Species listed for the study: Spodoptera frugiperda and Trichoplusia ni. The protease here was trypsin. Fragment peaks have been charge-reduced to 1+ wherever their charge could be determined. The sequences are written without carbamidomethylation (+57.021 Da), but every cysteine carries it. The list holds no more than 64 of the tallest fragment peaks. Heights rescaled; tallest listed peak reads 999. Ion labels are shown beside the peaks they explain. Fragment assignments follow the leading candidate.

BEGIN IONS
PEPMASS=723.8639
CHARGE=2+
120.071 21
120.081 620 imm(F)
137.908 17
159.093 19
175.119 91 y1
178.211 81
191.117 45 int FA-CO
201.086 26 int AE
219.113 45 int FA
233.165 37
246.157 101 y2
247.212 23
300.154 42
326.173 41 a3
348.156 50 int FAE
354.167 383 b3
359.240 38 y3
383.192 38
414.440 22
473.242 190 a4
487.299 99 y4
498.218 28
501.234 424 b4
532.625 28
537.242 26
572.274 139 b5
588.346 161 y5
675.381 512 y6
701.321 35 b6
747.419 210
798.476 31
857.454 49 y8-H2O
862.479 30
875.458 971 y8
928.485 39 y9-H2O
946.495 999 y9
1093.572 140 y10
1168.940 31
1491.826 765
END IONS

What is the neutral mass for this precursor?
Using (m/z − 1.00728) × 2, the mass is 1445.713 Da.

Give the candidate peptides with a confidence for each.
(pyro)-QELFAEASTQLAR
Conf.: confident, 99%

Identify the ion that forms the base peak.
The peak at m/z 946.495 is assigned to y9, which represents the last 9 residues (AEASTQLAR), charge 1+.

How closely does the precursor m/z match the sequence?
theoretical_mz=723.8648; error=-1.3 ppm.

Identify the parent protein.
EIF-2-alpha kinase activator GCN1 (LOC113504678, A0A7E5WRW0, Trichoplusia ni), residues 381 to 393.

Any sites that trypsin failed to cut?
It has none.